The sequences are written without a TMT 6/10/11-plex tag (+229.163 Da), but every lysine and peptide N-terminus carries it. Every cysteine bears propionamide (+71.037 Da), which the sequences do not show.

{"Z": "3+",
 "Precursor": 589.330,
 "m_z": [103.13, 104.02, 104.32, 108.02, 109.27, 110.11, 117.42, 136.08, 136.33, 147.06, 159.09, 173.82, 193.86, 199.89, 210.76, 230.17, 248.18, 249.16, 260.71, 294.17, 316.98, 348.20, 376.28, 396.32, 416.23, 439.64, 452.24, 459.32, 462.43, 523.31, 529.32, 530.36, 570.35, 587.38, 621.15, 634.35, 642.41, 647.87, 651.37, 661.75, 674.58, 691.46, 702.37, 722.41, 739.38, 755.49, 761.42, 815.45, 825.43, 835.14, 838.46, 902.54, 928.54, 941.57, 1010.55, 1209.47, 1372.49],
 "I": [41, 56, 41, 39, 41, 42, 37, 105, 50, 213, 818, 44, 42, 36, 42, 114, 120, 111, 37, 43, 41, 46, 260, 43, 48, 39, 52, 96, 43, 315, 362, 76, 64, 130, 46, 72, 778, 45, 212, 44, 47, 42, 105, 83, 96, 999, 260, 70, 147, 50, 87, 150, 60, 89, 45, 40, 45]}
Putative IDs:
#1 DALLLWCQM[Oxidation]K (99%)
Modifications: oxidation on M9
Theoretical neutral mass: 1764.9672 Da
Matched intensity: 63%
What each peak is: 376.28 y1 +K | 523.31 y2 +M[Oxidation] | 651.37 y3 +Q | 825.43 y4 +C | 416.23 b2 +DA | 529.32 b3 +L | 642.41 b4 +L | 755.49 b5 +L | 941.57 b6 +W | 459.32 y2-CH4SO | 634.35 y3-NH3 | 761.42 y4-CH4SO | 159.09 Imm-W | 230.17 whole tag

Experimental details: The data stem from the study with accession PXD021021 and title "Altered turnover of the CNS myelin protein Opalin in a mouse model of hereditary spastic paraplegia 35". The sample derives from Mus musculus. Sample details: material: brain myelin; mixed conditions: wild type and FA2H knockout at 6, 13 and 17 months. Peptides were generated by digestion with trypsin. The instrument was LTQ Orbitrap Velos. Charge deconvolution was applied to those fragments whose charge was readable.